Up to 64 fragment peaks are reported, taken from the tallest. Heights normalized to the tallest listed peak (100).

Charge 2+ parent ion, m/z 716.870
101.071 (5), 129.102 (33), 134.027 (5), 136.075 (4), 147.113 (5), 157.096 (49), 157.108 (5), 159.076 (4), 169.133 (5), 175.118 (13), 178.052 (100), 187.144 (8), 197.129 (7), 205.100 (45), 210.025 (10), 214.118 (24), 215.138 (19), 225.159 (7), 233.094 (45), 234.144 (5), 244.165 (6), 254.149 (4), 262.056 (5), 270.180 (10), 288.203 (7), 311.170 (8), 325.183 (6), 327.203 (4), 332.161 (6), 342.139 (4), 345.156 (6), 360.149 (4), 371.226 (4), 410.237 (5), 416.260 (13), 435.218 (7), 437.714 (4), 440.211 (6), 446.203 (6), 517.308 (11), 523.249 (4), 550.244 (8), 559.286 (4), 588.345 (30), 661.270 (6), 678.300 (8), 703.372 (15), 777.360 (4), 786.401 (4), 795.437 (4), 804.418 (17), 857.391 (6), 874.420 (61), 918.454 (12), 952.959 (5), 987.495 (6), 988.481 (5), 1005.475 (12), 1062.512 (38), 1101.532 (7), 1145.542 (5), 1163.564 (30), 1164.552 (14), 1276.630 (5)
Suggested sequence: GVLTGSNTDATGALR (99%)
Chemical formula: C58H101N19O23
Calculated mass: 1431.7318 Da
Matched intensity: 38%
Backbone bonds with an ion: 11 of 14
Protein: Shikimate dehydrogenase (NADP(+)) (aroE, A0A0K2G7A2)
Residues: 101-115
Species: Nitrospira moscoviensis
Explained peaks:
- a2, 129.102
- b2, 157.096
- y1-H2O, 157.108
- y1, 175.118
- b3, 270.180
- y2, 288.203
- int. TGSN, 360.149
- b4, 371.226
- b5-H2O, 410.237
- y4, 416.260
- y5, 517.308
- y11-NH3²⁺, 523.249
- y6, 588.345
- y7, 703.372
- y8-H2O, 786.401
- y8, 804.418
- y9, 918.454
- y11, 1062.512
- b13, 1145.542
- y12, 1163.564
- y13, 1276.630

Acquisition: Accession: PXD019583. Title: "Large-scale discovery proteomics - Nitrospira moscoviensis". Organism of origin: Nitrospira moscoviensis. Conditions of this sample: run type: fraction series; strain: M-1; genome: NZ_CP011801.1; material: cells; medium: NOB mineral salts medium with nitrite; setting: membrane bioreactor, steady state; extract: soluble protein fraction, high pH reversed-phase fractionated; fraction: high pH fraction 3. Digestion enzyme: trypsin. The peptides were measured on Q Exactive.